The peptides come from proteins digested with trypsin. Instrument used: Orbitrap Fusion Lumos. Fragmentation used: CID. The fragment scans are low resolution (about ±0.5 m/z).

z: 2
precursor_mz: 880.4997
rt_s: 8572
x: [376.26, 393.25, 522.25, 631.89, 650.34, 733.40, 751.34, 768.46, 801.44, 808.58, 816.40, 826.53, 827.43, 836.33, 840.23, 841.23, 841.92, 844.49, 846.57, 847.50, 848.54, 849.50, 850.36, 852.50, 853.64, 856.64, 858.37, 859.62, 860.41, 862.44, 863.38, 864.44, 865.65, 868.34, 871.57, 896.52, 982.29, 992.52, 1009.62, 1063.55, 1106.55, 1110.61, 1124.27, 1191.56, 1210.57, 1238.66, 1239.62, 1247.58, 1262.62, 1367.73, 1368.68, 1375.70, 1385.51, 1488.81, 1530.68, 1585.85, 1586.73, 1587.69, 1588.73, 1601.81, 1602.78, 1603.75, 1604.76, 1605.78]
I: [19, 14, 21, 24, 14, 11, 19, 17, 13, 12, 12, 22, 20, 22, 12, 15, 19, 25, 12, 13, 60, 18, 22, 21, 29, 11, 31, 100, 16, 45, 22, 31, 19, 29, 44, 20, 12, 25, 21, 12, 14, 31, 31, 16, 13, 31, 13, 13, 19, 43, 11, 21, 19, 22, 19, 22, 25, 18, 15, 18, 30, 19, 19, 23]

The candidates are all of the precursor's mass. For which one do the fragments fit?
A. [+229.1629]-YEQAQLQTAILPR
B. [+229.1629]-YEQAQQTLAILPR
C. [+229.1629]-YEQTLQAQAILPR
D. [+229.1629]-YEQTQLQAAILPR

C ([+229.1629]-YEQTLQAQAILPR). The b and y ions that match come to 12 for A, 12 for B, 18 for C and 15 for D.

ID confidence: confident, 99%
Fragment assignments: b1 (393.25), b2 (522.25), b3 (650.34), b4-H2O (733.40), b4 (751.34), y7 (768.46), b5-NH3 (847.50), b5 (864.44), p-H2O^2 (871.57), y8 (896.52), b6 (992.52), y9 (1009.62), b7 (1063.55), y10 (1110.61), b8 (1191.56), y11 (1238.66), y11 isotope (1239.62), b9 (1262.62), y12 (1367.73), y12 isotope (1368.68), b10 (1375.70), b11 (1488.81), b12 (1585.85), b12 isotope (1586.73)